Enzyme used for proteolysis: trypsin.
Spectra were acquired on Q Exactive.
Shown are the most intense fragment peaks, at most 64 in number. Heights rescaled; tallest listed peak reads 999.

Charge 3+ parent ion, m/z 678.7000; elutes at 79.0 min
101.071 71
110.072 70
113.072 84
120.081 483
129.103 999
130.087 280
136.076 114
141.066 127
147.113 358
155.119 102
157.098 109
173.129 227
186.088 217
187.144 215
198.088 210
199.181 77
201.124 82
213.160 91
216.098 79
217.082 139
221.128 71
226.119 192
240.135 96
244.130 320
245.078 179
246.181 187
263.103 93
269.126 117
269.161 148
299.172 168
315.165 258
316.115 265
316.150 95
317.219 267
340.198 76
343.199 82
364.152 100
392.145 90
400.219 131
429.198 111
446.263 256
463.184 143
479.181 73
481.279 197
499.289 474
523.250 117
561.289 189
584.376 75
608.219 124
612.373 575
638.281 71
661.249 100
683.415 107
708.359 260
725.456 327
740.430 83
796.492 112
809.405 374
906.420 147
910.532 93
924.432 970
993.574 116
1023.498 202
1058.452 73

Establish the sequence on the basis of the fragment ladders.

The precursor at m/z 678.7000 with charge 3+ has a neutral mass of 2033.078 Da.

The y series goes from the C-terminus, and its starting value is water plus a proton (19.018):
y1 147.113: +128.095 = K
y2 246.181: +99.068 = V
y3 317.219: +71.038 = A
y4 446.263: +129.044 = E
y5 561.289: +115.026 = D
y6 708.359: +147.070 = F
y7 809.405: +101.046 = T
y8 924.432: +115.027 = D
y9 1023.498: +99.066 = V
Last y -> MH+ (whole peptide): 1010.59 = unidentified residues

b series, read from the N-terminus, starting from a proton (1.007):
b? 157.098: +156.091 = maybe R, or G + V; order not shown
b? 400.219: +243.121 = maybe D + K, or R + S; order not shown
b? 499.289: +99.070 = V
b? 612.373: +113.084 = L/I
b? 725.456: +113.083 = L/I
b? 796.492: +71.036 = A
b? 910.532: +114.040 = maybe N, or G + G

From b 910.532, y 1023.498 and the neutral mass: 101.06 = T

Reading, N- to C-terminus: <gap 156.091><gap 243.121>VLLA<gap 114.040>TVDTFDEAVK (unresolved stretches are given as masses). L is written for L/I.

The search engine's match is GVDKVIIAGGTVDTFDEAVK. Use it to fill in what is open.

Gap 156.091 -> GV (156.090)
Gap 243.121 -> DK (243.122)
Gap 114.040 -> GG (114.043)
Calculated mass 2033.068 Da; observed 2033.078 Da.

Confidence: 0.99
Peak annotations: 147.113 [y1]; 246.181 [y2]; 317.219 [y3]; 446.263 [y4]; 561.289 [y5]; 708.359 [y6]; 809.405 [y7]; 924.432 [y8]; 1023.498 [y9]; 157.098 [b2]; 400.219 [b4]; 499.289 [b5]; 612.373 [b6]; 725.456 [b7]; 796.492 [b8]; 910.532 [b10]; 130.087 [y1-NH3]; 906.420 [y8-H2O]; 481.279 [b5-H2O]; 993.574 [b11-H2O]; 129.103 [a2]; 244.130 [a3]; 584.376 [a6]; 173.129 [internal-TV-CO]; 186.088 [internal-AGG]; 198.088 [internal-GGT-H2O]; 201.124 [internal-TV]; 213.160 [internal-VI]; 216.098 [internal-GGT]; 217.082 [internal-DT]; 245.078 [internal-DE]; 263.103 [internal-FD]; 299.172 [internal-IAGG]; 315.165 [internal-GGTV]; 316.115 [internal-DEA]; 316.150 [internal-TVD]; 343.199 [internal-VDK]; 364.152 [internal-DTF]; 392.145 [internal-FDE]; 463.184 [internal-FDEA]; 479.181 [internal-DTFD]; 120.081 [imm(F)]